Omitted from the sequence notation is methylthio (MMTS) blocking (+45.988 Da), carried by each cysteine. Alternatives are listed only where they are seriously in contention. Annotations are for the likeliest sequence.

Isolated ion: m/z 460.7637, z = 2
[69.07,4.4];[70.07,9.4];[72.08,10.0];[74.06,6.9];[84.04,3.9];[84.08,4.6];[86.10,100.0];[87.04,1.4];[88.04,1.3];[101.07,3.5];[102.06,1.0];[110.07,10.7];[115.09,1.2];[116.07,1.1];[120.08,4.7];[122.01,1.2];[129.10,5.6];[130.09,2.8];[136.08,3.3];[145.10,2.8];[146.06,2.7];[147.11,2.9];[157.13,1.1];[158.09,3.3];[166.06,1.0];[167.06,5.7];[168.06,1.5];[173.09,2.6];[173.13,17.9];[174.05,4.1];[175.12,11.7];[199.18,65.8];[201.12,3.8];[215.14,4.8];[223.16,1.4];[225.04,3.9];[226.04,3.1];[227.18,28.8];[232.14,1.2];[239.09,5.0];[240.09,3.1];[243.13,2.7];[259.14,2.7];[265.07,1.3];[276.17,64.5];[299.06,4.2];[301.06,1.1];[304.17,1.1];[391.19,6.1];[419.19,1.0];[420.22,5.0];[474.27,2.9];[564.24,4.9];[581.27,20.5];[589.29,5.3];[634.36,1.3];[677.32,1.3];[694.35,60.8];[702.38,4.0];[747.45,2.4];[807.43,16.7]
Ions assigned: 175.12 (y1 +R), 276.17 (y2 +T), 391.19 (y3 +D), 581.27 (y4 +W[Trp->Kynurenin]), 694.35 (y5 +L), 807.43 (y6 +L), 227.18 (b2 +IL), 158.09 (y1-NH3), 259.14 (y2-NH3), 564.24 (y4-NH3), 677.32 (y5-NH3), 199.18 (a2), 304.17 (int. LW[Trp->Kynurenin]), 419.19 (int. LW[Trp->Kynurenin]D), 74.06 (T immonium), 86.10 (L/I immonium), 88.04 (D immonium)
Top candidate: ILLW[Trp->Kynurenin]DTR (90%)
Modifications: oxidation to kynurenine on W4 | Elemental formula: C42H69N11O12 | Precursor mass error: +0.1 ppm | Intensity explained: 70%

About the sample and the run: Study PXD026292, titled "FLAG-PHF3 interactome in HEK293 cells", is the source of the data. Sample source (organism): Homo sapiens. Conditions of this sample: strain: HEK293T; material: cells (anti-FLAG immunoprecipitate); treatment: empty vector control; time: 48 h after transfection; extract: glycine eluate, trypsin digest. The digesting enzyme was trypsin. Fragmentation by HCD; spectra measured on Q Exactive.